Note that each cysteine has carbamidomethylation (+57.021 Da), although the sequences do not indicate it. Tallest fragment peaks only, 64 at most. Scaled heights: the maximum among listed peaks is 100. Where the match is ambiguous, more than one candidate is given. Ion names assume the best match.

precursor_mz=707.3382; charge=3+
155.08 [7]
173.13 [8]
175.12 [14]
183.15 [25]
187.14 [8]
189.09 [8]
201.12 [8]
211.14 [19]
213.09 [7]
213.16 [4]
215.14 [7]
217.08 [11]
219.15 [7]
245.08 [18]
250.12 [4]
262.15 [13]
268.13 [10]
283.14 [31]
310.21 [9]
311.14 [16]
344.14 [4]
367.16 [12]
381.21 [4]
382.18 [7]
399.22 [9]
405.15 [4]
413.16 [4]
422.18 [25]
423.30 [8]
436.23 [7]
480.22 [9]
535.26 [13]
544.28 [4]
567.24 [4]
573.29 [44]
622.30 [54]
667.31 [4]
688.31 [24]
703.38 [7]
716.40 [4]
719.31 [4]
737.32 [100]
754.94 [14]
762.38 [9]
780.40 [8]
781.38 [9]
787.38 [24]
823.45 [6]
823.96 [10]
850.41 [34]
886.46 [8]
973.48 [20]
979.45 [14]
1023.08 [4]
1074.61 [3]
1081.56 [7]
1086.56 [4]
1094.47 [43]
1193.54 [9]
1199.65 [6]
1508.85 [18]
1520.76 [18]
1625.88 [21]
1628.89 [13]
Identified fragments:
  737.32 y6+
  622.30 y5+
  1094.47 y9+
  850.41 y7+
  283.14 a2+
  422.18 y3+
  245.08 internal DE
  311.14 b2+
  979.45 y8+
  175.12 y1+
  535.26 y4+
  262.15 y2+
  217.08 internal DE-CO
  1193.54 y10+
  762.38 b7-H2O+
  399.22 internal PSTI
  780.40 b7+
  201.12 internal SI
  189.09 internal ST
  187.14 internal TI-CO
  173.13 internal SI-CO
  215.14 internal TI
  382.18 b3+
  405.15 y3-NH3+
  667.31 b6+
  344.14 internal VDE
  719.31 y6-H2O+
Peptide call: FYAPSTIFVDEIDSICSR
Probability: 0.99
Mods: only the fixed ones; Formula: C95H142N22O31S; Calculated monoisotopic mass: 2118.9932 Da; Explained intensity: 54%; Bond coverage: 14 of 17; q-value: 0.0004; Protein match: Katanin p60 ATPase-containing subunit A1 (KATNA1, A7RMS0); Location: 293-310; Measured neutral mass: 2118.993 Da

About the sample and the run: The sample comes from Nematostella vectensis. Proteins were proteolysed with trypsin. The mass spectrometer was Q Exactive. These are deconvoluted peaks, so an ion of higher charge, the precursor included, can appear at its 1+ m/z.